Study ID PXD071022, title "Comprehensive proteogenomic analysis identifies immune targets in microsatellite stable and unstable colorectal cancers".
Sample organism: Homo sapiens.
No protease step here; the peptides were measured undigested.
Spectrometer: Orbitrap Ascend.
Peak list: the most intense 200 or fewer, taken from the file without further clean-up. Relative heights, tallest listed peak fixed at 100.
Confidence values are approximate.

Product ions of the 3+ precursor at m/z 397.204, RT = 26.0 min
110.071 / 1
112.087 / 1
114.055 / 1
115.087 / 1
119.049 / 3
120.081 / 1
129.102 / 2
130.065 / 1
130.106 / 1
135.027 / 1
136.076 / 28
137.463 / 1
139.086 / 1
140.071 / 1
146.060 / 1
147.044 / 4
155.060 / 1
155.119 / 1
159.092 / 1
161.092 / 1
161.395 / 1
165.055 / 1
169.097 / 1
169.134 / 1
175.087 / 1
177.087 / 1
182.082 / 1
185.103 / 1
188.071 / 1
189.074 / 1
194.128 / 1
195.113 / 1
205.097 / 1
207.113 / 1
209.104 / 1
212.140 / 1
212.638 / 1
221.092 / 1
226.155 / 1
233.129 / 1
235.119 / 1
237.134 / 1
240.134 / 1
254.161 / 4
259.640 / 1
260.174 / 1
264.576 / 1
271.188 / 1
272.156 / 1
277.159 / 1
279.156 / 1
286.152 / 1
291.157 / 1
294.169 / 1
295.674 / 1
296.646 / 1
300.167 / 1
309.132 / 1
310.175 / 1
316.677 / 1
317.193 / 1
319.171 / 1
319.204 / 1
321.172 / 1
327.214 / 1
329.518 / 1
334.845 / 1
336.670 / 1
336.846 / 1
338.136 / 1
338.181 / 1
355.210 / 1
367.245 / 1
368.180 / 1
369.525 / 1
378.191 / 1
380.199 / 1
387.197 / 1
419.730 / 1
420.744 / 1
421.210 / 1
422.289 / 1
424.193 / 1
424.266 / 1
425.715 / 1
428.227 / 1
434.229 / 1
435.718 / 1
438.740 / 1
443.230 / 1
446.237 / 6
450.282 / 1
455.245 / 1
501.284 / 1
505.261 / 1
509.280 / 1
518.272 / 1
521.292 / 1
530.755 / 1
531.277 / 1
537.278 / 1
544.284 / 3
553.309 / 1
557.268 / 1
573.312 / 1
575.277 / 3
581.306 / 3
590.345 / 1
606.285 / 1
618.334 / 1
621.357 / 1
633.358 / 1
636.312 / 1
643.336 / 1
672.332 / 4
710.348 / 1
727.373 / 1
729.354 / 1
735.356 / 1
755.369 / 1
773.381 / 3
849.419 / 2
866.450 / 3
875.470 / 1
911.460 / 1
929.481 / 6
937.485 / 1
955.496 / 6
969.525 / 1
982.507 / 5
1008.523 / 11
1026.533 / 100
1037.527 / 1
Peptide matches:
#1 YPRTPEERAA [99%]
PTMs: none
Theoretical neutral mass: 1188.5887 Da
Share of listed intensity explained: 71%
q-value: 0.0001
From protein: NADH dehydrogenase [ubiquinone] 1 beta subcomplex subunit 8, mitochondrial (NDUFB8, O95169)
Organism: Homo sapiens
Precursor neutral mass: 1188.590 Da
Matched peaks: 112.09 (R-NH3 immonium) | 136.08 (Y immonium) | 161.09 (y2) | 233.13 (a2) | 254.16 (int. PR) | 259.64 (b4++) | 286.15 (int. ER) | 300.17 (y3-NH3) | 317.19 (y3) | 336.67 (y6++) | 355.21 (int. PRT) | 378.19 (y7-H2O++) | 387.20 (y7++) | 428.23 (y4-H2O) | 446.24 (y4) | 505.26 (y9-NH3++) | 518.27 (b4) | 557.27 (y5-H2O) | 575.28 (y5) | 581.31 (int. PRTPE) | 672.33 (y6) | 710.35 (int. PRTPEE) | 755.37 (y7-H2O) | 773.38 (y7) | 929.48 (y8) | 1008.52 (y9-H2O) | 1026.53 (y9)